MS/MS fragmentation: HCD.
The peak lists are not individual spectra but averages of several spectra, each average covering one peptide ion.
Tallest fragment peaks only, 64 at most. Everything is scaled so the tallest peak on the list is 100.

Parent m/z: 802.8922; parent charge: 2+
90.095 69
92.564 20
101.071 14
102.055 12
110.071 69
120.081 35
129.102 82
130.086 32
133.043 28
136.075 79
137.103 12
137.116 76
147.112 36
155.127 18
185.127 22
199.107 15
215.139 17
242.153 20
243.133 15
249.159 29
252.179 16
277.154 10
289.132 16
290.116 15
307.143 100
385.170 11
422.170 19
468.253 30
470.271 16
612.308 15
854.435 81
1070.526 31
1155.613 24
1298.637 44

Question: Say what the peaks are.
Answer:
* 102.055 = immonium E
* 129.102 = y1-H2O
* 130.086 = y1-NH3
* 133.043 = immonium C(cam)
* 147.112 = y1
* 215.139 = a2
* 243.133 = b2
* 289.132 = y2-H2O
* 290.116 = y2-NH3
* 307.143 = y2
* 385.170 = PTAD internal
* 422.170 = y3
* 470.271 = b4
* 854.435 = b8
* 1070.526 = b10
* 1298.637 = b12

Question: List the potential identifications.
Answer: LEARPTADLCIDC[+57.0215]K (0.99)

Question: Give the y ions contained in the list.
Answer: y1, y2 and y3.

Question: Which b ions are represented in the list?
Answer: b2, b4, b8, b10 and b12.

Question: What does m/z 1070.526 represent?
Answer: That peak, m/z 1070.526, is b10: the first 10 residues (LEARPTADLC), charge 1+.

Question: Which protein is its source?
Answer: RNA polymerase-binding transcription factor DksA (dksA, P0ABS1), residues 126 to 139.